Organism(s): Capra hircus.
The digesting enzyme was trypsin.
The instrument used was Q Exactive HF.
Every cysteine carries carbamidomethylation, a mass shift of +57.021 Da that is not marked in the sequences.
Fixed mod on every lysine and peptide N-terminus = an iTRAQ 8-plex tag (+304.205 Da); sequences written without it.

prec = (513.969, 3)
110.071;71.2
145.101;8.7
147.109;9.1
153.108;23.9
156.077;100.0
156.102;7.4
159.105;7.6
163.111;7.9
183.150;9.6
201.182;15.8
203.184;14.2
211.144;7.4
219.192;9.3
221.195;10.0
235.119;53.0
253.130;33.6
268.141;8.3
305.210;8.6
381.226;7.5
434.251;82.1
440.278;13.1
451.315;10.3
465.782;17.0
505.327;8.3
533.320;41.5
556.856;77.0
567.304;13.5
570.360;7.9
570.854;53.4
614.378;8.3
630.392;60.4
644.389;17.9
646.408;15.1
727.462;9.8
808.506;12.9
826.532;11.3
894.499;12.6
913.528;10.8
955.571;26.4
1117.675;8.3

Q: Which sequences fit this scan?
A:
#1 EVLAGRPLFPH, 99%

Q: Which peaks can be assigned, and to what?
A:
- 110.071: imm(H)
- 156.077: y1
- 183.150: internal PL-CO
- 211.144: internal PL
- 235.119: y2-H2O
- 253.130: y2
- 305.210: whole tag
- 434.251: b1
- 465.782: b6++
- 505.327: a2
- 533.320: b2
- 570.854: b8++
- 644.389: b9++
- 646.408: b3
- 894.499: y8
- 913.528: b6-NH3

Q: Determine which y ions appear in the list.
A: y1, y2 and y8.

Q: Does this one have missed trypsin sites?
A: Missed sites: 0.

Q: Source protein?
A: Heterogeneous nuclear ribonucleoprotein U (HNRNPU, A0A452DR33), residues 418 to 428; the same sequence is also encoded elsewhere (other genes: 1).

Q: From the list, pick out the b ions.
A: b1, b2, b3, b6, b8 and b9.